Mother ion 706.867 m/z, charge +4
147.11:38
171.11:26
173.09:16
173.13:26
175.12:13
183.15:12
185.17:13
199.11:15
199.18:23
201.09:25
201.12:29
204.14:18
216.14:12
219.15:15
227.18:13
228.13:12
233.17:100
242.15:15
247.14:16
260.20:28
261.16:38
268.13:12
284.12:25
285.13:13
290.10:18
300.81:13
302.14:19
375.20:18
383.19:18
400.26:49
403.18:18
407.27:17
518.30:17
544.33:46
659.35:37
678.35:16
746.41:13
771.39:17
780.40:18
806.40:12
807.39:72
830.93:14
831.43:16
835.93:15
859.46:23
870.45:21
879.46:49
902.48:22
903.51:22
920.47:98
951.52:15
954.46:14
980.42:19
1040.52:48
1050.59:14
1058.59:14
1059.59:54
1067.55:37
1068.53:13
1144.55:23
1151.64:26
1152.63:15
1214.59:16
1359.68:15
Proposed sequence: SSDLKFEIFPTSISKDELQN[Deamidated]HFIK - confident
Modifications: deamidation on N20
Molecular formula: C129H198N30O41
Share of listed intensity explained: 41%
Bonds covered: 15 of 23
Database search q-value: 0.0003
Peak labels: 147.11 -> y1, 260.20 -> y2, 407.27 -> y3, 204.14 -> y3^2, 544.33 -> y4, 659.35 -> y5, 1144.55 -> y9, 1359.68 -> y11, 780.40 -> y13^2, 830.93 -> y14^2, 879.46 -> y15^2, 290.10 -> b3, 403.18 -> b4, 678.35 -> b6, 807.39 -> b7, 920.47 -> b8, 1067.55 -> b9, 771.39 -> y13-18^2, 870.45 -> y15-18^2, 954.46 -> b17-17^2, 518.30 -> LKFE internal, 831.43 -> y14^2+i

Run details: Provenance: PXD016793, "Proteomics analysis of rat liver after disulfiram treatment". The sample originates from Rattus norvegicus. Sample details: strain: Sprague-Dawley; material: liver; treatment: disulfiram; dose: 100 mg/kg body weight; medium: standard diet; time: 12 weeks. For digestion, trypsin was used. Fragmentation: HCD; instrument: Q Exactive.